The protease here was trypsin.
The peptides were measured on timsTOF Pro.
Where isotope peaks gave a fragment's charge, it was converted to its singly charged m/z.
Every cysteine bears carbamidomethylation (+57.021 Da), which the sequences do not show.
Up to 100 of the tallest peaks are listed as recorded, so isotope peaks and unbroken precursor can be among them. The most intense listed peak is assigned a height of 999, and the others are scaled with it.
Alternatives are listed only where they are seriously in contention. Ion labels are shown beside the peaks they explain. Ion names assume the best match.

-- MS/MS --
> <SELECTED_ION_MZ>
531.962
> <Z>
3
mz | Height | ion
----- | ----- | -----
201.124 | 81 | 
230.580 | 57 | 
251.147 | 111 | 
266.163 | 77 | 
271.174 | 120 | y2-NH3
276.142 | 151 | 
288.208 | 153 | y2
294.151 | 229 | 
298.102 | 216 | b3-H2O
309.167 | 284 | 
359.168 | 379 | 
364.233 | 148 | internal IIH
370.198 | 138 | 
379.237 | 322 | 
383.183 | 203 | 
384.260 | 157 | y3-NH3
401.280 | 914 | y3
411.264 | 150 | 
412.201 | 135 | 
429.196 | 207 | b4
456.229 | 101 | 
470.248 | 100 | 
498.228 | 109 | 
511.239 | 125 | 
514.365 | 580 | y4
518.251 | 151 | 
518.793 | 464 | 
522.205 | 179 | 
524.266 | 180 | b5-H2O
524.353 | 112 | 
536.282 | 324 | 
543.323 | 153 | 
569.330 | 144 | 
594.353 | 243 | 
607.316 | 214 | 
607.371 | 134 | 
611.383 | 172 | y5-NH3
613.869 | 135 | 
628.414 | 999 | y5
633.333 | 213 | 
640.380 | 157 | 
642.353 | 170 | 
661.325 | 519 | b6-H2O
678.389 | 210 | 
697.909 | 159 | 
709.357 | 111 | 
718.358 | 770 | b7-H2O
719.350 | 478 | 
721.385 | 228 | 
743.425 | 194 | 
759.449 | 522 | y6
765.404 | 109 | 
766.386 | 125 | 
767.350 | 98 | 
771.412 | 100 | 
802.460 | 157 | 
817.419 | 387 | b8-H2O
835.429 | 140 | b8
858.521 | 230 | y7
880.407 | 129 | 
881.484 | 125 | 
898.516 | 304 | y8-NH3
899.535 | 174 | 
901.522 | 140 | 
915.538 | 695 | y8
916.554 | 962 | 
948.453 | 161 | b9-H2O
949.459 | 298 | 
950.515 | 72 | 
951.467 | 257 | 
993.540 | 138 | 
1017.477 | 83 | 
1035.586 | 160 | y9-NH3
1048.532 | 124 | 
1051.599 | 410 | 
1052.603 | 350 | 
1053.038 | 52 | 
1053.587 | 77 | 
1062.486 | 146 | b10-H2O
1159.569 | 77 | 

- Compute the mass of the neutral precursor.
  Evaluating 3 × (m/z − 1.00728) gives 1592.864 Da.

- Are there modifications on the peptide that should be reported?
  Nope.

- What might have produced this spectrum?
  EADIIHGVMNLLIR
Est. probability: 99%

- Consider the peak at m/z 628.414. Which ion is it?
  m/z 628.414 is assigned as y5, that is, the last 5 residues (NLLIR), charge 1+.

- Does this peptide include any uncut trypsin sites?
  No.

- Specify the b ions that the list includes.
  b4 and b8.

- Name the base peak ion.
  m/z 628.414 corresponds to y5, i.e. the last 5 residues (NLLIR), charge 1+.